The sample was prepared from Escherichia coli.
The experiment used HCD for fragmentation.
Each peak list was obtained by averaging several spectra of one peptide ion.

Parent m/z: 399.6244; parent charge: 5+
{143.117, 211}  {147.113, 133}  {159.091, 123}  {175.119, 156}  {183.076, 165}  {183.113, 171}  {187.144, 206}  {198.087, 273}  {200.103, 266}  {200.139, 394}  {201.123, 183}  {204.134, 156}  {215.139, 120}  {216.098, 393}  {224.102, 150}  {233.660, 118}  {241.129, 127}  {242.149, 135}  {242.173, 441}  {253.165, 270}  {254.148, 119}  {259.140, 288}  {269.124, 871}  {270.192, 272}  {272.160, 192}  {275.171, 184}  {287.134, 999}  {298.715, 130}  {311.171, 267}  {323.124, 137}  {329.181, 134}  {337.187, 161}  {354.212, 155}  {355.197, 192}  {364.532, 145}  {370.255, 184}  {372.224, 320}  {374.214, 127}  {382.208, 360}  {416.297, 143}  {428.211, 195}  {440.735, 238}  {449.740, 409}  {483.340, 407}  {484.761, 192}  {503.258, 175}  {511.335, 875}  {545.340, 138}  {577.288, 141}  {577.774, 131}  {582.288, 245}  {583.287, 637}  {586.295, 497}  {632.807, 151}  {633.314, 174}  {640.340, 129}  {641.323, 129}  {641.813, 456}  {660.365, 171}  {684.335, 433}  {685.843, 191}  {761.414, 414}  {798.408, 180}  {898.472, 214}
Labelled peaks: [(147.113, "y1 +K"), (416.297, "y3 +IR"), (545.340, "y4 +E"), (660.365, "y5 +D"), (761.414, "y6 +T"), (898.472, "y7 +H"), (449.740, "y7²⁺"), (586.295, "y9²⁺ +SW"), (685.843, "y11²⁺ +AQ"), (270.192, "b2 +LR"), (511.335, "b4 +QL"), (200.139, "y3-NH3²⁺"), (440.735, "y7-H2O²⁺"), (577.288, "y9-H2O²⁺"), (641.323, "y10-H2O²⁺"), (641.813, "y10-NH3²⁺"), (253.165, "b2-NH3"), (370.255, "a3"), (483.340, "a4"), (269.124, "int AQS-H2O"), (287.134, "int AQS"), (159.091, "Imm-W")]
Best candidate: LRQLIAQSWHTDEIRK (high)
Bonds covered: 10 of 15
Source protein: Phosphoenolpyruvate carboxylase (ppc, P00864)